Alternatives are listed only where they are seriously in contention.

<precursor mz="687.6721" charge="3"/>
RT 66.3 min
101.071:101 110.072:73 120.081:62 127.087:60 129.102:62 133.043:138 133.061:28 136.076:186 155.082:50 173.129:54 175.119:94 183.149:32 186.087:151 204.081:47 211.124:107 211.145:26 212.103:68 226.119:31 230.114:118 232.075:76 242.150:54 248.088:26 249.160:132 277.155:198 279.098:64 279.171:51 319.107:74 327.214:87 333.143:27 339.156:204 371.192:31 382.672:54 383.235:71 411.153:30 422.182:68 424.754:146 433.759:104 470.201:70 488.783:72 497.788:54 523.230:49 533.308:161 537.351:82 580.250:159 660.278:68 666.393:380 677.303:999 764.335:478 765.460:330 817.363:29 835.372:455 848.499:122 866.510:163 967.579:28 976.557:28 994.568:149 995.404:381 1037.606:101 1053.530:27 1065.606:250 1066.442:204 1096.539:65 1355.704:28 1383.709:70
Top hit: AVRPIEVTQAC[Carbamidomethyl]ASPGTSC[Carbamidomethyl]R isolated at M+1 [0.90]
Modifications: carbamidomethylation on C11 and carbamidomethylation on C18; Elemental formula: C83H142N28O29S2; Bonds covered: 14 of 18; From protein: Kallikrein-14 (KLK14, Q9P0G3); Location: 142-160; Observed mass: 2059.994 Da (M+1 peak)
Interpreted peaks:
677.303 y(6)+
764.335 y(7)+
835.372 y(8)+
995.404 y(9)+
666.393 b(6)+
765.460 b(7)+
1065.606 b(10)+
1066.442 y(10)+
339.156 y(6)++
866.510 b(8)+
533.308 b(10)++
580.250 y(5)+
994.568 b(9)+
424.754 b(8)-H2O++
133.043 imm C(cam)
848.499 b(8)-H2O+
230.114 int. TQ
433.759 b(8)++
101.071 imm Q
1037.606 a(10)+
175.119 y(1)+
327.214 b(3)+
537.351 b(5)+
232.075 int. AC[Carbamidomethyl]
319.107 int. C[Carbamidomethyl]AS
488.783 b(9)-H2O++
383.235 b(7)++
1383.709 b(13)+
422.182 y(3)+
660.278 y(6)-NH3+
212.103 int. TQ-H2O
127.087 int. PG-CO
382.672 y(7)++
497.788 b(9)++
155.082 int. PG
523.230 y(4)+
204.081 int. AC[Carbamidomethyl]-CO
183.149 int. PI-CO
817.363 y(8)-H2O+
976.557 b(9)-H2O+
1355.704 a(13)+
211.145 int. PI

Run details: Sample organism: Homo sapiens. Sample details: material: stimulated saliva; extract: LysC and trypsin digest; method: nano-LC C18 reversed phase, Q Exactive HF, top12 DDA HCD. Protein digestion was performed with trypsin. Fragmented using HCD.